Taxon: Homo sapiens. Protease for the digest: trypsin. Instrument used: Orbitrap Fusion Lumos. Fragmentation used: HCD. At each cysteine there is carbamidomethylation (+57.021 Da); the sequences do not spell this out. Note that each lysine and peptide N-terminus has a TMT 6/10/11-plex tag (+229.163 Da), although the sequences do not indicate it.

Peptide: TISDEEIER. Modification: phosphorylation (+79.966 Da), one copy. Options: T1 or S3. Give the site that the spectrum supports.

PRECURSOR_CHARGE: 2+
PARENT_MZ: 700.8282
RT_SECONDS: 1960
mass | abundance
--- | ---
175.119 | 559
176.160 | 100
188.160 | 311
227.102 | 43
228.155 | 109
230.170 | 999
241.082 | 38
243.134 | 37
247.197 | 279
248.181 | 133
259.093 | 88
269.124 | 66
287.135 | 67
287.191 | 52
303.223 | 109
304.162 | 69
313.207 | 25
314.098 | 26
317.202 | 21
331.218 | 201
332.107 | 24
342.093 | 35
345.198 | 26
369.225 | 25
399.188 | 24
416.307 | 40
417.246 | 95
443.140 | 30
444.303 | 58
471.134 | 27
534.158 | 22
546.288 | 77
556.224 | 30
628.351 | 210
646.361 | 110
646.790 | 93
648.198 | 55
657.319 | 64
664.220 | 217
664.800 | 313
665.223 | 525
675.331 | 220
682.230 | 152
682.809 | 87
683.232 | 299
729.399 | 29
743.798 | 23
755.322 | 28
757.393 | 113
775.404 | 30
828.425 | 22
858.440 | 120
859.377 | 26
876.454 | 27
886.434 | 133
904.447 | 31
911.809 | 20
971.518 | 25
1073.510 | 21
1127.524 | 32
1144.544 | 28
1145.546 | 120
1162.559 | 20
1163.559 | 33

ion(s): b1 at 331.218 and b2 at 444.303 | fits: S3 | does not fit: T1. The site turns out to be S3: TIS(+79.97)DEEIER.

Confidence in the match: 99%
Marked peaks:
175.119	y1
230.170	tag ion
287.135	y2-NH3
303.223	a1
304.162	y2
331.218	b1
416.307	a2
417.246	y3
444.303	b2
546.288	y4
628.351	b4-H3PO4
657.319	y5-H2O
675.331	y5
757.393	b5-H3PO4
859.377	y7-H3PO4
886.434	b6-H3PO4